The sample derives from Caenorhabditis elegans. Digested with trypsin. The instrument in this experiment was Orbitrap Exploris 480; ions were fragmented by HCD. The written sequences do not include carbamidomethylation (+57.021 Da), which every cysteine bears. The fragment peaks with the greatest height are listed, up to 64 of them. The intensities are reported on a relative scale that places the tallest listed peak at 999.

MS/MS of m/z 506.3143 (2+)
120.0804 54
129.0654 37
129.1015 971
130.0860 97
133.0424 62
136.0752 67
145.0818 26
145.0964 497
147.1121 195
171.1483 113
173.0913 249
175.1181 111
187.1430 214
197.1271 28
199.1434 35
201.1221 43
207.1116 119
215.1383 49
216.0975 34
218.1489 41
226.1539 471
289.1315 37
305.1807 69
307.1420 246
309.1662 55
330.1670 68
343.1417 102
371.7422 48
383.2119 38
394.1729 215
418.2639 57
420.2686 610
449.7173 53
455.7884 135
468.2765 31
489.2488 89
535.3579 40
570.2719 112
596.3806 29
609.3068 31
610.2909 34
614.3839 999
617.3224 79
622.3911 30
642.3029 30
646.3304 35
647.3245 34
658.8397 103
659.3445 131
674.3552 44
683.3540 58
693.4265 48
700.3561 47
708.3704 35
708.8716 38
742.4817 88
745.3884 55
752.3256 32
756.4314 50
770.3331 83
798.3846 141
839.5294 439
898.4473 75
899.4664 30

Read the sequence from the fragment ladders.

Precursor at m/z 506.3143 and 2+, hence neutral mass 1010.614 Da.

Reading from the C-terminal end, the y series starts at water plus a proton (19.018):
y1 147.1121: +128.0943 = K
y2 218.1489: +71.0368 = A
y3 305.1807: +87.0318 = S
y4 418.2639: +113.0832 = L/I
y6 614.3839: +196.1200 = a gap consistent with P + V
y7 742.4817: +128.0978 = K
y8 839.5294: +97.0477 = P
Delta mass, final y ion to intact peptide (MH+): 172.09 = a gap consistent with A + T

Combined: <gap 172.09>PK<gap 196.1200>LSAK. These steps give only the mass of each gap. Read L as L or I.

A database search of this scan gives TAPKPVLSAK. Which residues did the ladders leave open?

172.09: TA, 172.085 by calculation
196.1200: PV, 196.121 by calculation
Peptide mass: 1010.612 Da (calculated).

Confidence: 0.99
Identified fragments: 614.3839: y6, 129.1015: y1-H2O, 420.2686: y8²⁺, 145.0964: a2, 226.1539: PK internal, 839.5294: y8, 173.0913: b2, 147.1121: y1, 455.7884: y9²⁺, 130.0860: y1-NH3, 742.4817: y7, 305.1807: y3, 418.2639: y4, 371.7422: y7²⁺, 201.1221: y2-NH3, 218.1489: y2, 535.3579: PKPVL internal, 468.2765: PVLSA internal, 622.3911: PKPVLS internal, 197.1271: PV internal